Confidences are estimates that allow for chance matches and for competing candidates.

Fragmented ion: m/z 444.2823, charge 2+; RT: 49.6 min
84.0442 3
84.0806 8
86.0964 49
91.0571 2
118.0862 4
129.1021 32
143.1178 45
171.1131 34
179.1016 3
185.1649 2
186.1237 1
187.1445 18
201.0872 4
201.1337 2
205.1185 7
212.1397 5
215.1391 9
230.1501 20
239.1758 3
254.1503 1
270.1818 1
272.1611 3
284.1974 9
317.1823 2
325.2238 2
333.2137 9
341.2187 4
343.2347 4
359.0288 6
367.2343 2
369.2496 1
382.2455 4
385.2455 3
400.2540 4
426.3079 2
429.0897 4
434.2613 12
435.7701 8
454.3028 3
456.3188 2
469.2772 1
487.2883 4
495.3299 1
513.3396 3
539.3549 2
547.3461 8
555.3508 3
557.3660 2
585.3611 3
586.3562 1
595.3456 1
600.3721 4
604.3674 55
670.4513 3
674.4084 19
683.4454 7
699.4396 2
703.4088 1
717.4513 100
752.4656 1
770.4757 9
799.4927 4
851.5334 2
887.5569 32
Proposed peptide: AVIGLTKSV, 99%
Elemental formula: C40H74N10O12
Calculated monoisotopic mass: 886.5488 Da
Mass error: +1.4 ppm
Bond coverage: 7 of 8
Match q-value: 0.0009
Protein match: Dehydrogenase/reductase SDR family member 6 (BDH2, Q9BUT1)
Location: 153-161
Organism: Homo sapiens
Order taken from the database: A1-V2
Ion assignments:
y1 118.0862
y2 205.1185
y3 333.2137
y4 434.2613
y5 547.3461
y6 604.3674
y7 717.4513
b2 171.1131
b3 284.1974
b4 341.2187
b5 454.3028
b6 555.3508
b7 683.4454
b8 770.4757
y6-H2O 586.3562
y7-H2O 699.4396
y8-NH3 799.4927
y8-NH3++ 400.2540
b8-H2O 752.4656
a2 143.1178
a5 426.3079
precursor-NH3++ 435.7701
precursor 887.5569
internal-LT-CO 187.1445
internal-TK-H2O 212.1397
internal-LT 215.1391
internal-TK 230.1501
internal-GLT-H2O 254.1503
internal-VIG 270.1818
internal-GLT 272.1611
internal-TKS 317.1823
internal-LTK-H2O 325.2238
internal-LTK 343.2347
internal-IGLT 385.2455
immonium K-NH3 84.0806
immonium L/I 86.0964

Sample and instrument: The sample material stems from Homo sapiens. Conditions of this sample: run type: fraction series; strain: SK-N-MC expressing HLA-A*02:01; material: cells; health: Ewing sarcoma; treatment: untreated; extract: HLA class I peptides (bb7.2 immunoprecipitation); fraction: 8. No protease was added before measurement. These spectra were measured on Orbitrap Fusion.